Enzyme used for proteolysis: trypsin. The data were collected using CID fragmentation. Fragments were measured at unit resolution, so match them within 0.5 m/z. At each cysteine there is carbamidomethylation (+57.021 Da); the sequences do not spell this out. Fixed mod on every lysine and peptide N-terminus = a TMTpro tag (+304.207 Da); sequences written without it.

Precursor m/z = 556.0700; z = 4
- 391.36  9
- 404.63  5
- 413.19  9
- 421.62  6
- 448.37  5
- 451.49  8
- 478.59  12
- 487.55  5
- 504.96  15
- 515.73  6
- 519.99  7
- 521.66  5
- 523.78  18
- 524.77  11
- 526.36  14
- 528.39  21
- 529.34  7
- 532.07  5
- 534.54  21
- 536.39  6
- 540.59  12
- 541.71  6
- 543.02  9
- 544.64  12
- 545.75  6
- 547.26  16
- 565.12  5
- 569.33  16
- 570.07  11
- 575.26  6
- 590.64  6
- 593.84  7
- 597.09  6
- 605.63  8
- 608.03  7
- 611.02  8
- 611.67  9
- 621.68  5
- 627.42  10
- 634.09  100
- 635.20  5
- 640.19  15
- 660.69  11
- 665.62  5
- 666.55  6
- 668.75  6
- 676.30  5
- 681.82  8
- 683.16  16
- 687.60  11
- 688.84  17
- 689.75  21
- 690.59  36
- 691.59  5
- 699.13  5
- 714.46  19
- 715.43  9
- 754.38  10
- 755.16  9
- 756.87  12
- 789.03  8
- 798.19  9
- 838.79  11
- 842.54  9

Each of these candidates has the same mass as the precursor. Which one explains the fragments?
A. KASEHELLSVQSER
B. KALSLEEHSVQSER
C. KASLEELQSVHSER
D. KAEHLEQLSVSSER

Candidate C.

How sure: 0.99
Ion assignments:
m/z 391.36: y3
m/z 528.39: y4
m/z 627.42: y5
m/z 714.46: y6
m/z 842.54: y7
m/z 478.59: y8²⁺
m/z 543.02: y9²⁺
m/z 504.96: b4²⁺
m/z 634.09: b6²⁺
m/z 690.59: b7²⁺
m/z 798.19: b9²⁺
m/z 529.34: y4+i
m/z 715.43: y6+i